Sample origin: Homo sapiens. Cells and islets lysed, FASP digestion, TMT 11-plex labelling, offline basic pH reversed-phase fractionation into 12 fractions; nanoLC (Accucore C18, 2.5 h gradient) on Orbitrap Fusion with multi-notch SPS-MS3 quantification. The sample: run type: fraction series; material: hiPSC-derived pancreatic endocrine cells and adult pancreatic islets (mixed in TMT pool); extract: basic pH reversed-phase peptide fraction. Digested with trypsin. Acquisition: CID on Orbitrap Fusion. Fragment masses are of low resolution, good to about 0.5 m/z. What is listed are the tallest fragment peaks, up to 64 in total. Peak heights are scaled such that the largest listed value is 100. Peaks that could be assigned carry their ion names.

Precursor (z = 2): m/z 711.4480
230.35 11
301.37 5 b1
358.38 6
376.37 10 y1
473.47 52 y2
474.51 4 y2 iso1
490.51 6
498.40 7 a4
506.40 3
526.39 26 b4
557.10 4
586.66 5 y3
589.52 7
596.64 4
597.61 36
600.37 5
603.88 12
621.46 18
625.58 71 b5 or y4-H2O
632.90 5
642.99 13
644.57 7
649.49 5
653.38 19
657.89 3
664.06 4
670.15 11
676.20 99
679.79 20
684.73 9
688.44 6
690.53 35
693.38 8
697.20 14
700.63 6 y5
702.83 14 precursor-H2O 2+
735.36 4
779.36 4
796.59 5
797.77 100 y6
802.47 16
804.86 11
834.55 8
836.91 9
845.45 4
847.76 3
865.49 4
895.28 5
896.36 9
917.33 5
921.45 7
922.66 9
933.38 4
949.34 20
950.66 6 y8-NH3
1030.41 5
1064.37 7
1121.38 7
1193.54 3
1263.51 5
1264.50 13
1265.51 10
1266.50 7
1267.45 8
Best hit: (+229.16)-AGPAVPGGLPK(+229.16)
P(correct): 0.99
Could also be: none close
Precursor mass error: +0.5 ppm
Intensity explained: 35%
Bond coverage: 7 of 10
Protein's organism: Homo sapiens
Precursor neutral mass: 1420.881 Da
Residues the ladder does not order: G2-A4